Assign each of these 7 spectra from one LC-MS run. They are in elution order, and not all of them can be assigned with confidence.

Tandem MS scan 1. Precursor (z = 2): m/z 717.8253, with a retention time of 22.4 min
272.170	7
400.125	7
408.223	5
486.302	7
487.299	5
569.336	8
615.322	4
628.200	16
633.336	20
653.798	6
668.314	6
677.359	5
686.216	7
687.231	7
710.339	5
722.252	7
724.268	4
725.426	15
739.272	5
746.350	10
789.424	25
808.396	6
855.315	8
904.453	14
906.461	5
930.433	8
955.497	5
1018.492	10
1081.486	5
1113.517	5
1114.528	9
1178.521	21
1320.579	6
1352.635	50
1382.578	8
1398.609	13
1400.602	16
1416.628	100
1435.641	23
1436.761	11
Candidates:
1. QQC[Carbamidomethyl]NDGVM[Oxidation]TLPR: 0.99
Modified residues: carbamidomethylation on C3 and oxidation on M8
Chemical formula: C56H95N19O21S2
Explained intensity: 32%
Cleavages seen: 8 of 11
Explained peaks: 272.170 y2, 400.125 b3-NH3, 486.302 y4, 569.336 y5-CH4SO, 615.322 y5-H2O, 633.336 y5, 653.798 y11 2+, 686.216 b6-NH3, 725.426 y7-CH4SO, 789.424 y7, 904.453 y8, 1018.492 y9, 1114.528 y10-CH4SO, 1178.521 y10

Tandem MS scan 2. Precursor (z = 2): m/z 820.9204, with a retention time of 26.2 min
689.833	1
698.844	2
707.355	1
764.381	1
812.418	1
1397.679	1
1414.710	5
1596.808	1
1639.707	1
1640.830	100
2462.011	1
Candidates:
1. LNPIGVENTEENRR: 0.60
Explained peaks: 698.844 y12-NH3 2+, 707.355 y12 2+, 764.381 y13 2+, 812.418 precursor-NH3 2+, 1640.830 precursor

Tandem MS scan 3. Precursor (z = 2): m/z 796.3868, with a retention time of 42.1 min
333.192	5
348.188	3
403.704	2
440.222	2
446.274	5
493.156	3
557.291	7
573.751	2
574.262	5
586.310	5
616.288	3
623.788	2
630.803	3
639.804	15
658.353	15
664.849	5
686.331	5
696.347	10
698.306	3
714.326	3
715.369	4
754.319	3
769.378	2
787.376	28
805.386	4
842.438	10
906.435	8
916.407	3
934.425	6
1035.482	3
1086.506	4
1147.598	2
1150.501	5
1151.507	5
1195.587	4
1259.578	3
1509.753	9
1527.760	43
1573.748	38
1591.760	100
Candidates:
1. EALKDETM[Oxidation]PDIWK: 0.99
Modified residues: oxidation on M8
Chemical formula: C70H110N16O24S
Explained intensity: 67%
Cleavages seen: 9 of 12
Explained peaks: 333.192 y2, 446.274 y3, 493.156 internal DETM[Oxidation], 557.291 b5, 573.751 b10 2+, 630.803 y10-H2O 2+, 639.804 y10 2+, 658.353 y5, 686.331 b6, 696.347 y11 2+, 714.326 b12-H2O 2+, 769.378 b7-H2O, 787.376 b7, 805.386 y6, 842.438 y7-CH4SO, 906.435 y7, 916.407 b8-H2O, 934.425 b8, 1035.482 y8, 1086.506 y9-CH4SO, 1150.501 y9, 1151.507 y9 iso1, 1195.587 b11-CH4SO, 1259.578 b11, 1591.760 precursor

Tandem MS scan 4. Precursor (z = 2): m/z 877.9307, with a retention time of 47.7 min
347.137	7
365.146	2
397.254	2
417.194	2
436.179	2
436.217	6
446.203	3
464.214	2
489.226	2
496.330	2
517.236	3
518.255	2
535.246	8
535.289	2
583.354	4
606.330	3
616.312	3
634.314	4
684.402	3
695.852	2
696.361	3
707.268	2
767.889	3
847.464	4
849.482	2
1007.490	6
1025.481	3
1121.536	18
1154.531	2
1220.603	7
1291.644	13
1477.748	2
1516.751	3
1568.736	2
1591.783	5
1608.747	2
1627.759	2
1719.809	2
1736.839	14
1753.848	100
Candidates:
1. YGGSVAVNC[Carbamidomethyl]YTSVLHK: 0.99
Modified residues: carbamidomethylation on C9
Chemical formula: C77H119N21O24S
Explained intensity: 44%
Cleavages seen: 14 of 15
Protein match: Vascular cell adhesion protein 1-like (LOC109070543, A0A9Q9W353)
Explained peaks: 347.137 b4-H2O, 365.146 b4, 397.254 y3, 436.217 a5, 446.203 b5-H2O, 464.214 b5, 496.330 y4, 517.236 b6-H2O, 535.246 b6, 583.354 y5, 616.312 b7-H2O, 634.314 b7, 684.402 y6, 695.852 y12 2+, 767.889 y14 2+, 847.464 y7, 1007.490 y8, 1121.536 y9, 1220.603 y10, 1291.644 y11, 1477.748 y13, 1516.751 y14-H2O, 1591.783 y15, 1608.747 b15

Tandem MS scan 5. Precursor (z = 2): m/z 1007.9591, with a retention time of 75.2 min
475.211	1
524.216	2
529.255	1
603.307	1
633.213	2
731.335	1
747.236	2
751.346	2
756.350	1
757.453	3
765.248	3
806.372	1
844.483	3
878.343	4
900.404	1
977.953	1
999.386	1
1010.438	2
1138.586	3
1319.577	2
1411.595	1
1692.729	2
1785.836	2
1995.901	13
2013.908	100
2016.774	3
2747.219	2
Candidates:
1. GC[Carbamidomethyl]GEQTMIFM[Oxidation]SPTALSIR: 0.60
Explained peaks: 747.236 b7-NH3, 757.453 y7, 844.483 y8, 1138.586 y10

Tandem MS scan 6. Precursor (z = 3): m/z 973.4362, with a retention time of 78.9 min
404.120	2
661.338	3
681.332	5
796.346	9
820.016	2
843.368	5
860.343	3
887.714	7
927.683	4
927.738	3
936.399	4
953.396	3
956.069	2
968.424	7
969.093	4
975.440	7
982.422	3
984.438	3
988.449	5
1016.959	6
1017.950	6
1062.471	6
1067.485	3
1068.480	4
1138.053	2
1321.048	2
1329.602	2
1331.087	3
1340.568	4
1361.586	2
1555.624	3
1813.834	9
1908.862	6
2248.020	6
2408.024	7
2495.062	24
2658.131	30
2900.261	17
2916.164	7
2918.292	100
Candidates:
1. IFYSC[Carbamidomethyl]NTGYKPFTGNWWDSVTC[Carbamidomethyl]SK: 0.90
Modified residues: carbamidomethylation on C5 and carbamidomethylation on C22
Chemical formula: C133H184N32O39S2
Explained intensity: 59%
Cleavages seen: 9 of 23
Explained peaks: 796.346 y7, 982.422 y8, 988.449 y16 2+, 1016.959 y17 2+, 1067.485 y18 2+, 1321.048 y22-NH3 2+, 2248.020 y19, 2408.024 y20, 2495.062 y21, 2658.131 y22, 2918.292 precursor

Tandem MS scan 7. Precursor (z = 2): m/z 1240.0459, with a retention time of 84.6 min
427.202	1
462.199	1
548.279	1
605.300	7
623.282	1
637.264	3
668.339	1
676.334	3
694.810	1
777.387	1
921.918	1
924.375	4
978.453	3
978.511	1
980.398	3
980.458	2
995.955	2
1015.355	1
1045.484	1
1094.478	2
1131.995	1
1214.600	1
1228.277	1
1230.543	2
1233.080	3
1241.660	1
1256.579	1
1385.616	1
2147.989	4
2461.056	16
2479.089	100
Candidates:
1. DSMGVFTDAGLMFESNTAGGTNTR: 0.90
Modified residues: none
Chemical formula: C102H159N29O39S2
Explained intensity: 74%
Cleavages seen: 8 of 23
Explained peaks: 548.279 y5, 605.300 y6, 637.264 b6, 676.334 y7, 777.387 y8, 921.918 y18 2+, 924.375 b9, 978.453 y10, 1094.478 b11, 1385.616 y13, 2479.089 precursor

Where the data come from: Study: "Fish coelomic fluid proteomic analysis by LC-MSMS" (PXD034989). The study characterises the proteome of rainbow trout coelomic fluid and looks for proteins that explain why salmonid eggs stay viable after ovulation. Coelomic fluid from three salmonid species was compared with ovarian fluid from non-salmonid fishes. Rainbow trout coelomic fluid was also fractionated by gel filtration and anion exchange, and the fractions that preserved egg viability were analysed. Enzymatic digestion was performed using trypsin. The spectra were recorded on timsTOF Pro.